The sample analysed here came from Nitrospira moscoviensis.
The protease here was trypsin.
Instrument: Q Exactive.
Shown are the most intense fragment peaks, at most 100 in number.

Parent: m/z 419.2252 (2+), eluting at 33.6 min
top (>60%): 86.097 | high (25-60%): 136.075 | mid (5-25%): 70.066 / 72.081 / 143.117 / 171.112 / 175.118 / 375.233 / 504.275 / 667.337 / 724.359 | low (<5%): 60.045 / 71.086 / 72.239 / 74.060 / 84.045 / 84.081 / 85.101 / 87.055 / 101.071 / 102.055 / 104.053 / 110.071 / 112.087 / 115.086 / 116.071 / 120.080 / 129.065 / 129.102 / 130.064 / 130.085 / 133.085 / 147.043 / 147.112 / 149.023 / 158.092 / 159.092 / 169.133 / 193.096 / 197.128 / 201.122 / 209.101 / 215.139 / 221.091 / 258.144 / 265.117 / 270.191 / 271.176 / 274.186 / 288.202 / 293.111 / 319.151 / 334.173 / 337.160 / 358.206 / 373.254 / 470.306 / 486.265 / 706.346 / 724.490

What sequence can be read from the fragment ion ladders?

Precursor: m/z 419.2252; charge: 2+; neutral mass: 836.436 Da.

y series, C-terminal residue first, counted from water plus a proton (19.018):
y1 175.118: +156.100 = R
y2 288.202: +113.084 = L/I
y3 375.233: +87.031 = S
y4 504.275: +129.042 = E
y5 667.337: +163.062 = Y
y6 724.359: +57.022 = G
Between the last y ion and the whole peptide (MH+): 113.08 = L/I

Reading from the N-terminal end, the b series starts at a proton (1.007):
b2 171.112: +170.105 = possibly A + V, or G + L/I
b3 334.173: +163.061 = Y

Calculated mass 836.439 Da; matched peptide LGYESLR. The mass differences alone cannot distinguish L from I.

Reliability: confident, 99%
Identified fragments: [(175.118, "y(1)"), (288.202, "y(2)"), (375.233, "y(3)"), (504.275, "y(4)"), (667.337, "y(5)"), (724.359, "y(6)"), (171.112, "b(2)"), (334.173, "b(3)"), (158.092, "y(1)-NH3"), (270.191, "y(2)-H2O"), (271.176, "y(2)-NH3"), (358.206, "y(3)-NH3"), (486.265, "y(4)-H2O"), (706.346, "y(6)-H2O"), (143.117, "a(2)"), (193.096, "int. GY-CO"), (201.122, "int. SL"), (221.091, "int. GY"), (265.117, "int. YE-CO"), (293.111, "int. YE"), (60.045, "Imm-S"), (84.045, "Imm-E-H2O"), (86.097, "Imm-L/I"), (102.055, "Imm-E"), (112.087, "Imm-R-NH3"), (136.075, "Imm-Y")]